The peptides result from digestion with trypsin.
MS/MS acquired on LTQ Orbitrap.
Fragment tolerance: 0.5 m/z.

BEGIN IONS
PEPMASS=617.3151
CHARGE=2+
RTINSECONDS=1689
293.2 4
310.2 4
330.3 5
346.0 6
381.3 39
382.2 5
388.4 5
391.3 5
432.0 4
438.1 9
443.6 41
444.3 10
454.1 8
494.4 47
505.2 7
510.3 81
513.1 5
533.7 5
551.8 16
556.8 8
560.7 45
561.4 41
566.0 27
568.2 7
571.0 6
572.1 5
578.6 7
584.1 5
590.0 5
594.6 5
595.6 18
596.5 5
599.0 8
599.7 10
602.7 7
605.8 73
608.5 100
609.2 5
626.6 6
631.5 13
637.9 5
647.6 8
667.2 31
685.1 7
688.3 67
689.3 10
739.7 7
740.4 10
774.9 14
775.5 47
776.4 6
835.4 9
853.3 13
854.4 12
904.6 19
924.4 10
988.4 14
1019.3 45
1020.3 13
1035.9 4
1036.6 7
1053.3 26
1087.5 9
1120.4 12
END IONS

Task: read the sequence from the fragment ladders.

The precursor appears at m/z 617.3151 with charge 2+; its neutral mass is 1232.616 Da.

Reading from the C-terminal end, the y series starts at water plus a proton (19.018):
y2 310.2: +291.2 = a gap that could be C(+57.02) + M, or K/Q + Y
y3 381.3: +71.1 = A
y4 494.4: +113.1 = L/I
y5 631.5: +137.1 = H
y6 688.3: +56.8 = G
y7 775.5: +87.2 = S
y8 904.6: +129.1 = E
y9 1019.3: +114.7 = D
y10 1120.4: +101.1 = T
Mass difference, last y ion to MH+: 113.2 = L/I

b ladder (N-terminus first), start = proton (1.007):
b(n) 330.3: +329.3 = an unread stretch
b(n) 740.4: +410.1 = an unread stretch
b(n) 853.3: +112.9 = L/I
b(n) 924.4: +71.1 = A
b(n) 1053.3: +128.9 = E
Step from the last b ion to MH+ less water: 162.3 = an unread stretch

Putting the steps together: LTDESGHLAE{162.3}. This is not a full sequence. Mass does not tell L from I, so L stands for either.

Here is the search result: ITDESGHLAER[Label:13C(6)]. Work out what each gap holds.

R[Label:13C(6)] accounts for the 162.3 gap (calc. 162.121).
Calculated mass 1232.609 Da; observed 1232.616 Da.

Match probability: 99%
What each peak is:
- 293.2: y(2)-NH3
- 310.2: y(2)
- 330.3: b(3)
- 381.3: y(3)
- 382.2: y(3) M+1
- 388.4: y(7)^2
- 494.4: y(4)
- 510.3: y(9)^2
- 551.8: y(10)-H2O^2
- 560.7: y(10)^2
- 608.5: parent-H2O^2
- 631.5: y(5)
- 688.3: y(6)
- 689.3: y(6) M+1
- 740.4: b(7)
- 775.5: y(7)
- 776.4: y(7) M+1
- 835.4: b(8)-H2O
- 853.3: b(8)
- 904.6: y(8)
- 924.4: b(9)
- 1019.3: y(9)
- 1020.3: y(9) M+1
- 1053.3: b(10)
- 1120.4: y(10)